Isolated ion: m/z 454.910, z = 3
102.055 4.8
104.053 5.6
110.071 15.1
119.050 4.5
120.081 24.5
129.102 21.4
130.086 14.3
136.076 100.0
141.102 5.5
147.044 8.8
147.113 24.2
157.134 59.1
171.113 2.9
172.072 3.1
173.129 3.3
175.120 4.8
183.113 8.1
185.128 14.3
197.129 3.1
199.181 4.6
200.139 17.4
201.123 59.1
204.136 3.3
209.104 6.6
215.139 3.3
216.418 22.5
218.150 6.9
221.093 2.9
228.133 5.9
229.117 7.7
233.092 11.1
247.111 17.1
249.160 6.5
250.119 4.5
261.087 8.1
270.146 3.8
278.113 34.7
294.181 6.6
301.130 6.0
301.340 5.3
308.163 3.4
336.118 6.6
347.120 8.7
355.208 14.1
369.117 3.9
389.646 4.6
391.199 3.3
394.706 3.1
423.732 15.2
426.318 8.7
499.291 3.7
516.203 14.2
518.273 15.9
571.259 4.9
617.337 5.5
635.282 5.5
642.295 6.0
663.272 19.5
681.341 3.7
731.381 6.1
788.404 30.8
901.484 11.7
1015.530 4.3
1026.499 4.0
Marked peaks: y1 = 147.113; y2 = 218.150; y3 = 355.208; y4 = 518.273; y5 = 617.337; y6 = 731.381; y7 = 788.404; y7^2 = 394.706; y8 = 901.484; y9 = 1015.530; b2 = 185.128; y1-H2O = 129.102; y1-NH3 = 130.086; y2-H2O = 200.139; y2-NH3 = 201.123; a2 = 157.134; internal-IG = 171.113; internal-GN = 172.072; internal-HA = 209.104; internal-NI = 228.133; internal-YN-CO = 250.119; internal-YN = 278.113; internal-YH = 301.130; internal-LYN = 391.199; H immonium = 110.071; Y immonium = 136.076
Ranking: {"ALYNIGNVYHAK": 0.90, "ALYNLGNVYHAK": 0.10}
Matched intensity: 63%
Bond coverage: 10 of 11
Residues the ladder does not order: A1-L2

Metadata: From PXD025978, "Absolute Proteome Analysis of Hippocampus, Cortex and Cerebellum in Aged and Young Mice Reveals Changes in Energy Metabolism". The sample material stems from Mus musculus. Experimental condition: strain: C57BL/10J; extract: SDS lysate, MED FASP LysC and trypsin digest. For digestion, trypsin was used. Instrument: Q Exactive HF; fragmentation: HCD.